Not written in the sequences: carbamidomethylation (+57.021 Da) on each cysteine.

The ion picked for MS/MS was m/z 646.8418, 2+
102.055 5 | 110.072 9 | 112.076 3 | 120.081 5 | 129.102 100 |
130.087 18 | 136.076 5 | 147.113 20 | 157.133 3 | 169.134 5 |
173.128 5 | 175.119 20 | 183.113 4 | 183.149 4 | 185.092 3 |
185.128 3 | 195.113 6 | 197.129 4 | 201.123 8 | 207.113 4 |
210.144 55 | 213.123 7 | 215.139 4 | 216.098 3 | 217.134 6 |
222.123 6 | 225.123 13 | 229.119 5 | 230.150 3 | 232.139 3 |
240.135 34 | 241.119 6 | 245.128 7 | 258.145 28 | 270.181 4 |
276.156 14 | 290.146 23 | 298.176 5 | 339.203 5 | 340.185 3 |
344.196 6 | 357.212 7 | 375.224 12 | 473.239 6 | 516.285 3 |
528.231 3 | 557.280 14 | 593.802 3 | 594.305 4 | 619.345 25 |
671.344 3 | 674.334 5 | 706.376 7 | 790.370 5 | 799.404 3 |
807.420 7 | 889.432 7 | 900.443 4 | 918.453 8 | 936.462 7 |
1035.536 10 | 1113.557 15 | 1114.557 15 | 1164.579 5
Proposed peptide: KEVETSPFVEK
Est. probability: 99%
Runners-up: none close
Modifications: none; Molecular formula: C58H93N13O20; Share of listed intensity explained: 54%; Measured neutral mass: 1291.669 Da; Order not shown by the fragments: P7-F8
Matched peaks: y_1 (147.113), y_2 (276.156), y_3 (375.224), y_5 (619.345), y_6 (706.376), y_7 (807.420), y_8 (936.462), y_9 (1035.536), y_10 (1164.579), b_2 (258.145), b_3 (357.212), b_6 (674.334), b_8 (918.453), y_1-H2O (129.102), y_1-NH3 (130.087), b_2-H2O (240.135), b_2-NH3 (241.119), b_3-H2O (339.203), b_3-NH3 (340.185), b_8-H2O (900.443), a_2 (230.150), PFV internal (344.196), PFVE internal (473.239), imm E (102.055), imm F (120.081)

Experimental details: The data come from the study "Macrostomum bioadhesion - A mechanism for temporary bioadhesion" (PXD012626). Sample species: Macrostomum lignano. Experimental condition: strain: DV1. Enzymatic digestion was performed using trypsin. These are HCD spectra acquired on Q Exactive.